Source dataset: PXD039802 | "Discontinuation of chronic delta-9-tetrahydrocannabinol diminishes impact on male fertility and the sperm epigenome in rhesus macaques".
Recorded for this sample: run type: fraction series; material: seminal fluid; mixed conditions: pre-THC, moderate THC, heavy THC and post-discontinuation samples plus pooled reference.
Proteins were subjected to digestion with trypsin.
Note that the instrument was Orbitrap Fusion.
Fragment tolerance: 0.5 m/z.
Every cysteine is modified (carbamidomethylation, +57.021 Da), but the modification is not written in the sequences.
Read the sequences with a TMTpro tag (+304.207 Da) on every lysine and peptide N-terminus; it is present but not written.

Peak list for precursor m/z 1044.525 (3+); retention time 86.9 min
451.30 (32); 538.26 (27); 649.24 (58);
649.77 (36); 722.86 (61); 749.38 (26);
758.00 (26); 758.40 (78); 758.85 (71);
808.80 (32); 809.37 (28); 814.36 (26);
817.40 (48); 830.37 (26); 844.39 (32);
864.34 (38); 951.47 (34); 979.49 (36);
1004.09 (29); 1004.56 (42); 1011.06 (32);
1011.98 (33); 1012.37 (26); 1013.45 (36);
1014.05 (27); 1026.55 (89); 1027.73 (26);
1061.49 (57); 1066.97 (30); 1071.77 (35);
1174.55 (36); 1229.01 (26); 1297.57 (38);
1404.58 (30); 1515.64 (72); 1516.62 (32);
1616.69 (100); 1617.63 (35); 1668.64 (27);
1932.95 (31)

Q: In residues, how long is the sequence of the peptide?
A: The peptide has 23 residues.

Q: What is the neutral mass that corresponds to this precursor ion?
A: 3130.553 Da = 3 × (m/z − 1.00728).

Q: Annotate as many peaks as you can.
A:
451.30 y1
538.26 y2
830.37 y4
1004.56 y6
1061.49 y7
1174.55 y8
1404.58 y10
1616.69 y12
808.80 y12^2+
844.39 y13^2+
817.40 b5
649.24 b9^2+
722.86 b10^2+
1515.64 b11
758.40 b11^2+
864.34 b13^2+
979.49 b15^2+
749.38 b11-H2O^2+
1297.57 b9 or b21^2+
1516.62 b11 M+1
1617.63 y12 M+1

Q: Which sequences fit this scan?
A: GQIVDHDLDFAPDTELGSSEYSK
Posterior probability: 0.99
Runners-up: -

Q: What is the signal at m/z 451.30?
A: Assignment for m/z 451.30: y1, i.e. the last residue (K), charge 1+.

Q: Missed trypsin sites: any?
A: No, none.

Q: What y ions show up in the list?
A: y1, y2, y4, y6, y7, y8, y10, y12 and y13.

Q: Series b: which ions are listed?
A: b5, b9, b10, b11, b13 and b15.